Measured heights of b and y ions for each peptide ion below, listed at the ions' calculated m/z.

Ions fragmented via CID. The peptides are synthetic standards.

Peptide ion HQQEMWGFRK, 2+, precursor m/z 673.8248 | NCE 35
[
266.125 <23> = b2,
303.214 <5> = y2,
347.195 <3> = y5^2,
394.183 <5> = b3,
412.715 <3> = y6^2,
449.187 <2> = b7^2,
450.282 <5> = y3,
477.237 <5> = y7^2,
507.304 <28> = y4,
523.226 <17> = b4,
541.266 <11> = y8^2,
600.772 <57> = b9^2,
605.295 <58> = y9^2,
654.266 <11> = b5,
693.383 <18> = y5,
824.424 <28> = y6,
840.346 <17> = b6,
897.367 <6> = b7,
953.466 <38> = y7,
1044.436 <5> = b8,
1081.525 <100> = y8,
1200.537 <3> = b9,
1209.583 <26> = y9
]

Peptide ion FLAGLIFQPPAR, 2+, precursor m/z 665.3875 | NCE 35
[
261.160 <3> = b2,
332.197 <5> = b3,
343.209 <2> = y3,
389.218 <6> = b4,
440.262 <100> = y4,
499.793 <2> = y9^2,
502.302 <33> = b5,
535.311 <10> = y10^2,
568.320 <25> = y5,
615.386 <61> = b6,
715.389 <88> = y6,
762.455 <18> = b7,
828.473 <72> = y7,
890.513 <69> = b8,
941.557 <7> = y8,
987.566 <2> = b9,
998.578 <12> = y9,
1069.615 <11> = y10,
1155.656 <1> = b11
]

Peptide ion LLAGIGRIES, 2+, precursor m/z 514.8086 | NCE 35
[
227.175 <32> = b2,
235.092 <3> = y2,
298.213 <12> = b3,
337.695 <2> = y6^2,
341.224 <1> = b7^2,
348.177 <2> = y3,
355.234 <18> = b4,
366.206 <1> = y7^2,
397.766 <4> = b8^2,
401.725 <23> = y8^2,
458.267 <4> = y9^2,
462.287 <95> = b9^2,
468.318 <45> = b5,
504.278 <4> = y4,
525.340 <1> = b6,
561.299 <96> = y5,
674.383 <13> = y6,
681.441 <7> = b7,
731.405 <38> = y7,
794.525 <21> = b8,
802.442 <100> = y8,
915.526 <3> = y9,
923.567 <7> = b9
]

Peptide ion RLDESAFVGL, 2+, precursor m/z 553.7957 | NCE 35
[
189.123 <35> = y2,
270.192 <2> = b2,
288.192 <23> = y3,
385.219 <2> = b3,
410.203 <11> = b7^2,
435.260 <13> = y4,
459.738 <91> = b8^2,
488.248 <90> = b9^2,
506.297 <3> = y5,
514.262 <3> = b4,
593.329 <2> = y6,
601.294 <2> = b5,
672.331 <18> = b6,
722.372 <1> = y7,
819.400 <65> = b7,
918.468 <100> = b8,
975.489 <20> = b9
]

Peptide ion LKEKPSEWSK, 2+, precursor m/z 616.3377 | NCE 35
[
234.145 <4> = y2,
242.186 <18> = b2,
371.229 <29> = b3,
420.224 <18> = y3,
495.748 <2> = y8^2,
499.324 <22> = b4,
543.285 <4> = b9^2,
549.267 <2> = y4,
559.796 <30> = y9^2,
596.377 <3> = b5,
636.299 <4> = y5,
683.409 <3> = b6,
733.352 <100> = y6,
812.451 <17> = b7,
861.446 <32> = y7,
990.489 <78> = y8,
998.531 <14> = b8,
1085.563 <15> = b9
]

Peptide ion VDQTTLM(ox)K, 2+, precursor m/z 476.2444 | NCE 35
[
147.113 <9> = y1,
215.103 <51> = b2,
294.148 <22> = y2,
343.161 <32> = b3,
369.197 <85> = y6^2,
407.232 <23> = y3,
426.710 <29> = y7^2,
444.209 <65> = b4,
508.280 <52> = y4,
545.257 <9> = b5,
609.328 <93> = y5,
658.341 <6> = b6,
737.386 <100> = y6,
805.376 <17> = b7,
852.413 <42> = y7
]

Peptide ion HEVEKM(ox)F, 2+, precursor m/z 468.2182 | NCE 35
[
166.086 <4> = y1,
267.109 <55> = b2,
313.122 <35> = y2,
366.177 <14> = b3,
385.679 <19> = b6^2,
399.689 <2> = y6^2,
441.217 <13> = y3,
495.220 <21> = b4,
570.259 <10> = y4,
623.315 <100> = b5,
669.328 <68> = y5,
770.350 <1> = b6,
798.370 <29> = y6
]

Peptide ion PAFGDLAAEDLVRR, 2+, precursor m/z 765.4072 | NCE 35
[
316.166 <4> = b3,
331.220 <1> = y2,
373.187 <4> = b4,
429.743 <2> = y7^2,
430.288 <2> = y3,
465.262 <3> = y8^2,
488.214 <26> = b5,
521.804 <100> = y9^2,
543.373 <51> = y4,
579.317 <6> = y10^2,
601.298 <6> = b6,
607.828 <5> = y11^2,
658.399 <18> = y5,
672.335 <10> = b7,
678.351 <4> = b13^2,
681.362 <22> = y12^2,
716.881 <14> = y13^2,
743.372 <10> = b8,
787.442 <2> = y6,
858.479 <6> = y7,
872.415 <10> = b9,
929.516 <6> = y8,
987.442 <42> = b10,
1042.600 <16> = y9,
1100.526 <1> = b11,
1157.627 <1> = y10,
1199.594 <2> = b12,
1214.649 <1> = y11,
1355.695 <19> = b13
]

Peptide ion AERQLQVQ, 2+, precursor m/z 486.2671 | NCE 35
[
147.076 <23> = y1,
201.087 <7> = b2,
243.127 <1> = b4^2,
246.145 <55> = y2,
299.669 <1> = b5^2,
357.188 <19> = b3,
363.698 <7> = b6^2,
374.203 <16> = y3,
386.227 <36> = y6^2,
413.233 <38> = b7^2,
450.749 <8> = y7^2,
598.331 <34> = b5,
615.346 <6> = y5,
726.389 <92> = b6,
771.447 <11> = y6,
825.458 <100> = b7
]

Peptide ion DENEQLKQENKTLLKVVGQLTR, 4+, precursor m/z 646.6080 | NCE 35
[
245.077 <10> = b2,
259.158 <2> = y4^2,
276.167 <4> = y2,
337.203 <4> = y6^2,
338.554 <2> = y9^3,
359.120 <3> = b3,
386.737 <5> = y7^2,
389.251 <8> = y3,
450.785 <6> = y8^2,
452.885 <4> = b11^3,
486.567 <2> = b12^3,
488.162 <6> = b4,
490.644 <21> = y13^3,
507.327 <5> = y9^2,
517.309 <12> = y4,
533.658 <4> = y14^3,
557.754 <8> = b9^2,
561.956 <1> = b14^3,
563.869 <10> = y10^2,
574.331 <100> = y5,
576.344 <18> = y15^3,
604.655 <3> = b15^3,
614.393 <33> = y11^2,
614.776 <28> = b10^2,
616.221 <6> = b5,
619.042 <10> = y16^3,
637.678 <27> = b16^3,
656.737 <7> = y17^3,
670.700 <20> = b17^3,
673.399 <78> = y6,
678.440 <10> = y12^2,
689.708 <3> = b18^3,
699.423 <17> = y18^3,
729.305 <14> = b6,
732.394 <12> = b19^3,
735.462 <10> = y13^2,
742.437 <31> = y19^3,
770.088 <5> = b20^3,
772.468 <36> = y7,
780.452 <80> = y20^3,
785.889 <8> = b13^2,
799.983 <5> = y14^2,
803.771 <3> = b21^3,
823.466 <3> = y21^3,
842.431 <18> = b14^2,
857.400 <2> = b7,
864.012 <10> = y15^2,
900.562 <7> = y8,
906.479 <40> = b15^2,
928.060 <2> = y16^2,
956.013 <12> = b16^2,
984.602 <2> = y17^2,
985.458 <5> = b8,
1013.647 <2> = y9,
1098.087 <1> = b19^2,
1114.501 <7> = b9,
1228.544 <3> = b10
]

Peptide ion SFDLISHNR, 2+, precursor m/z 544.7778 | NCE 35
[
175.119 <1> = y1,
235.108 <9> = b2,
289.162 <8> = y2,
313.672 <4> = y5^2,
350.135 <48> = b3,
370.214 <10> = y6^2,
426.221 <18> = y3,
427.728 <23> = y7^2,
463.219 <22> = b4,
501.262 <7> = y8^2,
513.253 <100> = y4,
576.303 <6> = b5,
626.337 <57> = y5,
663.335 <2> = b6,
739.421 <16> = y6,
800.394 <4> = b7,
854.448 <25> = y7,
914.437 <2> = b8
]

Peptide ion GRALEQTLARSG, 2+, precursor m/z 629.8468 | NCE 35
[
214.130 <7> = b2,
285.167 <6> = b3,
302.674 <3> = y6^2,
319.172 <8> = y3,
328.180 <3> = b6^2,
366.704 <2> = y7^2,
378.704 <3> = b7^2,
390.210 <18> = y4,
398.251 <11> = b4,
435.246 <3> = b8^2,
470.764 <5> = b9^2,
487.767 <3> = y9^2,
503.294 <15> = y5,
523.285 <8> = y10^2,
527.294 <72> = b5,
548.815 <100> = b10^2,
592.331 <70> = b11^2,
601.336 <13> = y11^2,
604.341 <29> = y6,
655.352 <14> = b6,
732.400 <67> = y7,
756.400 <11> = b7,
861.442 <30> = y8,
869.484 <28> = b8,
940.521 <26> = b9,
974.527 <21> = y9,
1045.564 <40> = y10
]

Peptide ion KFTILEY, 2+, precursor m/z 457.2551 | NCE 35
[
182.081 <45> = y1,
276.171 <3> = b2,
311.124 <14> = y2,
366.718 <7> = b6^2,
377.218 <3> = b3,
424.208 <12> = y3,
490.302 <15> = b4,
537.292 <4> = y4,
603.386 <32> = b5,
638.340 <3> = y5,
732.429 <100> = b6
]